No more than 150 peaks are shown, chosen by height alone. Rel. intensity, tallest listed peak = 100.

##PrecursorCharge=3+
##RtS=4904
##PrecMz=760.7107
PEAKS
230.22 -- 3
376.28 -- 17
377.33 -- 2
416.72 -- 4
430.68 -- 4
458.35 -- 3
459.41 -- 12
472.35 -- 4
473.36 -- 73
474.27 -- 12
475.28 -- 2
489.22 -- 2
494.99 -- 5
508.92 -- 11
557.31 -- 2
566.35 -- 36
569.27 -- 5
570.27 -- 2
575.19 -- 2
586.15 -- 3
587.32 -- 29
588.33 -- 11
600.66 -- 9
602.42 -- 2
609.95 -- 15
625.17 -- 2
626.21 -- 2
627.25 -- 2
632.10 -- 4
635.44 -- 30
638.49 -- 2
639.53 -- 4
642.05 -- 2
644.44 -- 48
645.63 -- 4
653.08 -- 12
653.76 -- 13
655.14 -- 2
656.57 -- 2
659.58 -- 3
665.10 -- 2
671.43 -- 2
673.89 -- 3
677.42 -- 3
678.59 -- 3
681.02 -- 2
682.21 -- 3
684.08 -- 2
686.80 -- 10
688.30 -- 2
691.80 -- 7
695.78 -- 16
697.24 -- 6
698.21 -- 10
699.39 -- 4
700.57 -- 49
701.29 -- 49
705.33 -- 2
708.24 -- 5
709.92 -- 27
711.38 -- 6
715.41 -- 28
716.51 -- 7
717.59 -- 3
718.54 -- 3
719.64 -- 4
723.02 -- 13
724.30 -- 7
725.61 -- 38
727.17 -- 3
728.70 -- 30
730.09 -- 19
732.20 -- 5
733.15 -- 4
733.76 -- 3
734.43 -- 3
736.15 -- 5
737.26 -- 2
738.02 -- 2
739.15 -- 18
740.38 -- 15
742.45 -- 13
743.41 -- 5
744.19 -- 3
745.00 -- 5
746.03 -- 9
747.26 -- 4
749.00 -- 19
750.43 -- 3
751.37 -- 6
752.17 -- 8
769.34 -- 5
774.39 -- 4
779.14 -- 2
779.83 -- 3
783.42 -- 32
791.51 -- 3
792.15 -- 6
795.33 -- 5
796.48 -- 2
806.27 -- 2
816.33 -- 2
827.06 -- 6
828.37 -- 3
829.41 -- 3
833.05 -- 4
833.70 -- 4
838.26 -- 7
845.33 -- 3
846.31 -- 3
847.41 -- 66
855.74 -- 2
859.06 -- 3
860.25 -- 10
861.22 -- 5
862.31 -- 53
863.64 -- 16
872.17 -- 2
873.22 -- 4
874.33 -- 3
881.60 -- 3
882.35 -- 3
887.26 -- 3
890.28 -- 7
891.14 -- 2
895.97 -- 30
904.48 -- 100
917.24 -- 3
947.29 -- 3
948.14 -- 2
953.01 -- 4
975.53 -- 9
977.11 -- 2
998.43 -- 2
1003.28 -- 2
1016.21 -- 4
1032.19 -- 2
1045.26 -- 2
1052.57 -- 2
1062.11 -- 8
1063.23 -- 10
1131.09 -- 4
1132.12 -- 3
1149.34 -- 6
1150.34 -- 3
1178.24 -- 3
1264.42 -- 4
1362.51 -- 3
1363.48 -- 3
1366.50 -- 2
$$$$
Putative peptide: [TMT6plex]-C[Carbamidomethyl]SMDHGVDSSIFQNPK[TMT6plex] (prob. 0.99)
Formula: C91[13C]8H156N24[15N]2O31S2
Monoisotopic mass: 2279.1080 Da
Mass error: +1.0 ppm
Explained intensity: 45%
Bonds covered: 11 of 15
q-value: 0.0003
From protein: Activating signal cointegrator 1 complex subunit 1 (ASCC1, Q8N9N2)
Identified fragments:
mz,ion
376.28,y(1)
377.33,y(1) 13C
459.41,b(6)(2+)
473.36,y(2)
474.27,y(2) 13C
508.92,b(7)(2+)
566.35,b(8)(2+)
587.32,y(3)
588.33,y(3) 13C
600.66,b(9)-18(2+)
609.95,b(9)(2+)
644.44,b(10)-18(2+)
653.76,b(10)(2+)
709.92,b(11)(2+)
715.41,y(4)
716.51,y(4) 13C
783.42,b(12)(2+)
847.41,b(13)(2+)
860.25,b(5)
861.22,b(5) 13C
862.31,y(5)
904.48,b(14)(2+)
975.53,y(6)
998.43,b(7)-18

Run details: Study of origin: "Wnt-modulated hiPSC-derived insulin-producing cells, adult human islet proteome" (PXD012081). Taxonomy: Homo sapiens. Sample details: run type: fraction series; material: hiPSC-derived pancreatic endocrine cells and adult pancreatic islets (mixed in TMT pool); extract: basic pH reversed-phase peptide fraction. Digestion of the proteins employed trypsin. Setup: Orbitrap Fusion, CID. Fragment m/z values are accurate only to about 0.5.